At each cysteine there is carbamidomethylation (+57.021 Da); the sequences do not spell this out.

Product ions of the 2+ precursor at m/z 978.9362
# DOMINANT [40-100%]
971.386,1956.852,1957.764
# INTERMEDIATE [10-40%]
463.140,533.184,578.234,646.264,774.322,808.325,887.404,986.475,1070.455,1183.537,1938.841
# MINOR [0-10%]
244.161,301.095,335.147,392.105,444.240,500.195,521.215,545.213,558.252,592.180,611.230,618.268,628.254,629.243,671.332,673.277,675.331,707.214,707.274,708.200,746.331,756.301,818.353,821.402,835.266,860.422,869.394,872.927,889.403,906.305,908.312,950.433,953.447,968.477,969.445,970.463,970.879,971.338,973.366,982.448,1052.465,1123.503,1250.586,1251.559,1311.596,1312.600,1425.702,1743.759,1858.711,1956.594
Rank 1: TDSNDIQLVYTEGGECR (0.99)
Elemental formula: C79H125N23O33S
Monoisotopic mass: 1955.8531 Da
Precursor mass error: +2.4 ppm
Backbone bonds with an ion: 10 of 16
Measured neutral mass: 1955.858 Da
Order taken from the database: T1-D5, G14-E15, C16-R17
Annotated peaks:
- y2, 335.147
- y4, 521.215
- y5, 578.234
- y6, 707.274
- y7, 808.325
- y8, 971.386
- y9, 1070.455
- y10, 1183.537
- y11, 1311.596
- b5, 533.184
- b6, 646.264
- b7, 774.322
- b8, 887.404
- b9, 986.475
- b11, 1250.586
- b6-H2O, 628.254
- b6-NH3, 629.243
- b8-H2O, 869.394
- b9-H2O, 968.477
- b9-NH3, 969.445
- a6, 618.268
- a7, 746.331
- parent, 1956.852
Probably co-isolated: CCAAEDQAACFTEEAPK/2 at m/z 979.39, with b3 392.105, y4 444.240, b4 463.140, b5 592.180, b6 707.214, y7 821.402, b7 835.266, b8 906.305, y9 1052.465, y10 1123.503, y11 1251.559

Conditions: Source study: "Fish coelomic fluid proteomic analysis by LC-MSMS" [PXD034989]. Proteolysis: trypsin. The instrument in this experiment was timsTOF Pro.